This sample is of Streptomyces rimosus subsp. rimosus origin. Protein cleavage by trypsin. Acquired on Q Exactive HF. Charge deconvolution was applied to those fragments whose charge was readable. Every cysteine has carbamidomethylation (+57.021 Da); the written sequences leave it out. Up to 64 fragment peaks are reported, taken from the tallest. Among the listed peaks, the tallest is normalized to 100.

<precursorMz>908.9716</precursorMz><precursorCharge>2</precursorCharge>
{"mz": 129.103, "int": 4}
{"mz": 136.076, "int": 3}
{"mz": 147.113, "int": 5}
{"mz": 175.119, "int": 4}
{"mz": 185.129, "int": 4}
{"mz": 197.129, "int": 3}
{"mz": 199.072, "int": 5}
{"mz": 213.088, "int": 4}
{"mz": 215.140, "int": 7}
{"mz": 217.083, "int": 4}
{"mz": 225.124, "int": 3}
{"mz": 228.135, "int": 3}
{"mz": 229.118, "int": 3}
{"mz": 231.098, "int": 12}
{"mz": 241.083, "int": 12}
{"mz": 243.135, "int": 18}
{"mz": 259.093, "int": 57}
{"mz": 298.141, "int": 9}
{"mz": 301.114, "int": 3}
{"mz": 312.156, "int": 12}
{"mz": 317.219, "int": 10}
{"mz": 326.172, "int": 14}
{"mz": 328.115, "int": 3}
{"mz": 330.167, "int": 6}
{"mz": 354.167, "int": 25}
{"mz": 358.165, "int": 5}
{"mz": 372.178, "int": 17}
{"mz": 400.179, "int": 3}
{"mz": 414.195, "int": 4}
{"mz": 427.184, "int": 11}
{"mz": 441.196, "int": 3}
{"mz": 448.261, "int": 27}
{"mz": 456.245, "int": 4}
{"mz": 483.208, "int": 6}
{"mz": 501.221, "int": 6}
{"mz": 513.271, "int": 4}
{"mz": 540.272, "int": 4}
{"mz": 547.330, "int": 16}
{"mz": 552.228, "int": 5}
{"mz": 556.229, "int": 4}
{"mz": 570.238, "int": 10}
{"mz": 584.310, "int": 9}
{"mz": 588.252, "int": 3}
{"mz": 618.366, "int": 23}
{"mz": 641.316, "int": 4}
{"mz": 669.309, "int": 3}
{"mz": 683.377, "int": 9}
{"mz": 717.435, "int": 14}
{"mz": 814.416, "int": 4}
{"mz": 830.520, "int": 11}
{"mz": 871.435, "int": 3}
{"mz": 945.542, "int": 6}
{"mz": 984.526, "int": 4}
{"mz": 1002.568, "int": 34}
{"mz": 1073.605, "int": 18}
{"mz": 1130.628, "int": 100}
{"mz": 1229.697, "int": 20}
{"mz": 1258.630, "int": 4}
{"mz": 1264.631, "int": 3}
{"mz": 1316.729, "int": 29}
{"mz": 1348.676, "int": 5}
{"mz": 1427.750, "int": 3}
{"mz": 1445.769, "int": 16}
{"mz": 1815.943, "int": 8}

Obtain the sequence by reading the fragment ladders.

The precursor at m/z 908.9716 with charge 2+ has a neutral mass of 1815.929 Da.

y ions in order from the C-terminus, measured from water plus a proton (19.018):
y1 147.113: +128.095 = K
y3 317.219: +170.106 = a gap (could be A + V, or G + L/I, in either order)
y4 448.261: +131.042 = M
y5 547.330: +99.069 = V
y6 618.366: +71.036 = A
y7 717.435: +99.069 = V
y8 830.520: +113.085 = L/I
y9 945.542: +115.022 = D
y10 1002.568: +57.026 = G
y11 1073.605: +71.037 = A
y12 1130.628: +57.023 = G
y13 1229.697: +99.069 = V
y14 1316.729: +87.032 = S
y15 1445.769: +129.040 = E
From: last y ion; to: whole peptide (MH+); difference: 371.17 = an unresolved gap

b ions, from the N-terminus, starting at a proton (1.007):
b2 259.093: +258.086 = a mass that would fit E + E
b3 372.178: +113.085 = L/I
b4 501.221: +129.043 = E
b5 588.252: +87.031 = S

So far the sequence reads [258.086 Da]LESVGAGDLVAVM[170.106 Da]K, with masses in place of the unread parts. Any L could be I.

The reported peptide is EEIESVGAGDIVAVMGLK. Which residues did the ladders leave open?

EE accounts for the 258.086 gap (calc. 258.085).
GL accounts for the 170.106 gap (calc. 170.106).
The whole peptide comes to 1815.929 Da, against 1815.929 measured.

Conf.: 99%
Explained peaks: 129.10 y1-H2O, 147.11 y1, 199.07 int. ES-H2O, 215.14 int. EI-CO, 217.08 int. ES, 225.12 int. EI-H2O, 228.14 int. VGA, 229.12 int. DI, 231.10 a2, 241.08 b2-H2O, 243.14 int. EI, 259.09 b2, 301.11 int. GAGD, 312.16 int. IES-H2O, 317.22 y3, 330.17 int. IES, 354.17 b3-H2O, 372.18 b3, 448.26 y4, 483.21 b4-H2O, 501.22 b4, 547.33 y5, 570.24 b5-H2O, 588.25 b5, 618.37 y6, 669.31 b6-H2O, 717.44 y7, 830.52 y8, 945.54 y9, 1002.57 y10, 1073.61 y11, 1130.63 y12, 1229.70 y13, 1316.73 y14, 1427.75 y15-H2O, 1445.77 y15